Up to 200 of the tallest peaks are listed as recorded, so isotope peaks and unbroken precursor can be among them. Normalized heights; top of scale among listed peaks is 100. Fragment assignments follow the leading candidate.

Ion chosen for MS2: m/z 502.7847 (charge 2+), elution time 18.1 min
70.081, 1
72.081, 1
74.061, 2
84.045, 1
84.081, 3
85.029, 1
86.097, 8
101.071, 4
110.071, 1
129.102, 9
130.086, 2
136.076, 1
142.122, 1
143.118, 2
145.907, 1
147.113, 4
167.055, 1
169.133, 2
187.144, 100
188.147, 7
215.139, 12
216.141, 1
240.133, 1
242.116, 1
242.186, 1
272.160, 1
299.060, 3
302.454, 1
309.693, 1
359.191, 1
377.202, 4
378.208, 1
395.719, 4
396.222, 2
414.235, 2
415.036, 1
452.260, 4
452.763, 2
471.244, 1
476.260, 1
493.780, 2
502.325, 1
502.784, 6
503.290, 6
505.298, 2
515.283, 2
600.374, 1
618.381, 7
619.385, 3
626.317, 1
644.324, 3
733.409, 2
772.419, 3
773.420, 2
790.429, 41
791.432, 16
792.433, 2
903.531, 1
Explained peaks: 74.061 is a1; 84.045 is immonium E-18; 84.081 is immonium K-17; 86.097 is immonium L/I; 129.102 is y1-18; 130.086 is y1-17; 147.113 is y1; 187.144 is a2; 188.147 is a2 13C; 215.139 is b2; 216.141 is b2 13C; 242.186 is internal LK; 272.160 is b3; 309.693 is y5^2; 359.191 is y3-18; 377.202 is y3; 378.208 is y3 13C; 395.719 is y7^2; 396.222 is y7^2 13C; 414.235 is internal GDLK; 452.260 is y8^2; 452.763 is y8^2 13C; 493.780 is p-18^2; 502.784 is p^2; 503.290 is p^2 13C; 505.298 is y4; 600.374 is y5-18; 618.381 is y5; 619.385 is y5 13C; 733.409 is y6; 772.419 is y7-18; 773.420 is y7-18 13C; 790.429 is y7; 791.432 is y7 13C; 792.433 is y7 13C2
Proposed peptide: TIGDLKTEK
Reliability: 0.99
Elemental formula: C43H77N11O16
Error: -0.1 ppm
Explained intensity: 91%
Source protein: Elongation factor 1-beta (A0A7M7G5E6)
Measured neutral mass: 1003.555 Da
Residues whose order the peaks leave open: T7-E8

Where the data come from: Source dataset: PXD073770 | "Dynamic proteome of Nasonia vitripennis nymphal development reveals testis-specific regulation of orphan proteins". The specimen is from Nasonia vitripennis. Digestion was done with trypsin. MS instrument: Q Exactive HF.